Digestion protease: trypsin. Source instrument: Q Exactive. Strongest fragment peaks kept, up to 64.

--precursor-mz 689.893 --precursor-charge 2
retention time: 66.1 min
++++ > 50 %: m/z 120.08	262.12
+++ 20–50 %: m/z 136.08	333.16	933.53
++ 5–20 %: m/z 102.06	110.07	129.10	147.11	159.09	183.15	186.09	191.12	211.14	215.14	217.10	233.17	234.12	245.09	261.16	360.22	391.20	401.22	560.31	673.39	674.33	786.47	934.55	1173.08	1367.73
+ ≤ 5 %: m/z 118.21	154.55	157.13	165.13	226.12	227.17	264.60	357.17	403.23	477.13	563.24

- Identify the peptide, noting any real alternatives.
  FNAIFLLAENVK
Probability: 99%
Lower-ranked matches: none

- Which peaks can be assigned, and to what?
  102.06 (imm(E)), 120.08 (imm(F)), 129.10 (y1-H2O), 147.11 (y1), 186.09 (int NA), 227.17 (int LL), 233.17 (int IF-CO), 234.12 (a2), 245.09 (b2-NH3), 261.16 (int IF), 262.12 (b2), 333.16 (b3), 360.22 (y3), 560.31 (y5), 673.39 (y6), 786.47 (y7), 933.53 (y8)